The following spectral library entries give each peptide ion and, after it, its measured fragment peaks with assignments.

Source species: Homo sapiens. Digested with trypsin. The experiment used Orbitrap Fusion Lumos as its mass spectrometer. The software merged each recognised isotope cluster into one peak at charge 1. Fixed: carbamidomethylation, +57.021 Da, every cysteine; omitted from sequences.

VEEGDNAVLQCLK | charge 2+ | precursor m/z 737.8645
120.080 68
125.239 30
129.102 58 y_1-H2O
131.545 31
136.075 67
147.112 107 y_1
152.669 33
153.615 30
158.092 36
162.729 34
172.038 37
173.129 35
175.118 65
178.295 130
200.102 70
201.123 476 a_2
209.139 63
217.082 42
229.118 492 b_2
237.134 98
244.165 68
251.054 42
261.082 37
274.595 40
328.159 43
330.323 42
330.834 44
338.302 45
343.650 38
358.136 90 int. GDNA
358.159 48 b_3
420.227 291 y_3
435.202 85
492.252 76
534.204 43
548.285 292 y_4
564.245 49
566.328 72
661.369 751 y_5
666.677 44
679.272 171
683.683 88
695.289 67
701.688 192
729.878 563
732.981 117
760.438 559 y_6
831.474 246 y_7
839.302 791
856.338 46
865.401 196
932.732 47
945.518 157 y_8
969.897 66
970.339 999
978.479 416
1060.538 112 y_9
1077.549 363
1117.413 454
1117.563 535 y_10
1232.442 108
1240.599 392
1246.605 882 y_11
1277.665 260
Estimated confidence: confident, 99%

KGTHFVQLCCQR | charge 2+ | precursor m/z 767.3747
178.296 11
424.229 24 b_4
571.297 19 b_5
623.234 21 y_4
670.365 12 b_6
736.320 22 y_5
749.358 27
750.338 73
759.359 12
864.380 71 y_6
963.448 94 y_7
1110.517 97 y_8
1247.572 53 y_9
1348.621 18 y_10
1405.645 49 y_11
1515.722 76
1533.735 999 prec
Estimated confidence: confident, 99%

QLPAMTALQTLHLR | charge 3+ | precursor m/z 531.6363
110.071 10 imm H
120.080 30
141.102 18 int. PA-CO
147.113 16
169.097 70 int. PA
175.119 43 y_1
196.144 30
197.128 137
214.155 231 a_2
224.139 49 b_2-H2O
225.123 25 b_2-NH3
242.149 50 b_2
263.138 21
288.204 19 y_2
300.137 15 int. PAM
316.508 10
322.175 11 b_3-NH3
326.171 23
393.211 13 b_4-NH3
401.181 18
425.262 57 y_3
467.788 12
472.222 14 int. PAMTA
475.292 16
482.307 15
505.262 17
526.814 20 y_9++
538.346 24 y_4
551.293 20
557.710 11
589.319 90
639.395 124 y_5
695.353 21 b_7-H2O
736.387 33
750.425 11 y_6-NH3
767.450 118 y_6
803.409 24
821.336 21
880.539 128 y_7
951.570 88 y_8
1052.617 105 y_9
1183.661 71 y_10
1254.696 109 y_11
1333.736 52 y_12-H2O
1351.749 999 y_12
1574.879 141
Estimated confidence: confident, 99%

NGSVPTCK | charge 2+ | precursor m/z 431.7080
127.050 21
129.102 85 y_1-H2O
130.086 34 y_1-NH3
141.102 14
143.118 19
144.077 58 a_2
147.113 68 y_1
159.113 16
171.113 24
172.072 115 b_2
175.119 43
215.139 20
224.066 25
225.051 29
226.118 22
241.093 200 b_3-H2O
242.077 23 b_3-NH3
253.093 40
254.113 26
256.129 17
259.104 58 b_3
289.132 21 y_2-H2O
295.140 23
307.143 137 y_2
313.150 16
322.149 15
323.135 17
327.166 18
340.161 41 b_4-H2O
341.127 40 int. PTC-H2O
359.139 35 int. PTC
359.167 44
361.025 61
377.148 17
408.191 81 y_3
413.875 48
418.176 31
469.223 14
470.272 17
487.233 110 y_4-H2O
505.243 999 y_4
546.280 16
562.300 25
570.264 20
604.311 141 y_5
620.287 30
652.450 70
689.338 16
691.344 121 y_6
698.455 54
705.391 15
715.306 15
730.349 18 y_7-H2O
740.340 20
747.366 20
748.367 248 y_7
758.350 147
765.382 17
816.460 20
839.393 49
844.396 34
861.521 324
926.468 57
1039.553 61
Estimated confidence: confident, 99%